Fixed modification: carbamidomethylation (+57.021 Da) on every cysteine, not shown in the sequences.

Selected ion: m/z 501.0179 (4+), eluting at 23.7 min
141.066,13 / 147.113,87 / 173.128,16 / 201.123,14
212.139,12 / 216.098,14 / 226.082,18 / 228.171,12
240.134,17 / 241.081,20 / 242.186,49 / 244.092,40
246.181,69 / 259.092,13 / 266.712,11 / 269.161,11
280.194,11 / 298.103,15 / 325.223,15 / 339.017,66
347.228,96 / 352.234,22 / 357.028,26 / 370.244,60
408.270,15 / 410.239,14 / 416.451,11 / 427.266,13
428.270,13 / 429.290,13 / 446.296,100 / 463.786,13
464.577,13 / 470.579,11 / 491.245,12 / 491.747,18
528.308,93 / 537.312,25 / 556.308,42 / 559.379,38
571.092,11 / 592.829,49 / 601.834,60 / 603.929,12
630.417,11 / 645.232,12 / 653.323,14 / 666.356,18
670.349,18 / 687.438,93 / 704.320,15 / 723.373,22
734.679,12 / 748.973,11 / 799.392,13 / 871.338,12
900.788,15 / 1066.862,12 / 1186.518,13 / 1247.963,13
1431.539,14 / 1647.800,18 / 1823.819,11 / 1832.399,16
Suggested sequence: KLQGENEEEEKGAIVTVK, 0.99
Calculated monoisotopic mass: 2000.0426 Da; Protein match: Glycinin G3 (GY3, P11828); Residues: 241-258; Taxon: Glycine max; Neutral mass: 2000.042 Da
Peak annotations:
141.066,13 unknown / 147.113,87 y1 / 173.128,16 internal VT-CO / 201.123,14 internal VT
212.139,12 unknown / 216.098,14 internal EN-CO / 226.082,18 internal EN-H2O / 228.171,12 y2-H2O
240.134,17 unknown / 241.081,20 internal EE-H2O / 242.186,49 b2 / 244.092,40 internal EN
246.181,69 y2 / 259.092,13 internal EE / 266.712,11 unknown / 269.161,11 unknown
280.194,11 y5²⁺ / 298.103,15 unknown / 325.223,15 unknown / 339.017,66 unknown
347.228,96 y3 / 352.234,22 b3-H2O / 357.028,26 unknown / 370.244,60 b3
408.270,15 y8²⁺ / 410.239,14 b4-NH3 / 416.451,11 unknown / 427.266,13 b4
428.270,13 unknown / 429.290,13 unknown / 446.296,100 y4 / 463.786,13 y9-H2O²⁺
464.577,13 unknown / 470.579,11 unknown / 491.245,12 unknown / 491.747,18 unknown
528.308,93 y10-H2O²⁺ / 537.312,25 y10²⁺ / 556.308,42 b5 / 559.379,38 y5
571.092,11 unknown / 592.829,49 y11-H2O²⁺ / 601.834,60 y11²⁺ / 603.929,12 unknown
630.417,11 y6 / 645.232,12 unknown / 653.323,14 b6-NH3 / 666.356,18 y12²⁺
670.349,18 b6 / 687.438,93 y7 / 704.320,15 unknown / 723.373,22 y13²⁺
734.679,12 unknown / 748.973,11 unknown / 799.392,13 b7 / 871.338,12 unknown
900.788,15 unknown / 1066.862,12 unknown / 1186.518,13 b10 / 1247.963,13 unknown
1431.539,14 unknown / 1647.800,18 unknown / 1823.819,11 unknown / 1832.399,16 unknown

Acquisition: Origin (species): Glycine max. Recorded for this sample: material: seed (soy ingredient); extract: Tris-HCl urea DTT PVPP buffer, tryptic digest. The sample was digested using trypsin. Fragmentation was carried out by HCD, with Q Exactive as the instrument.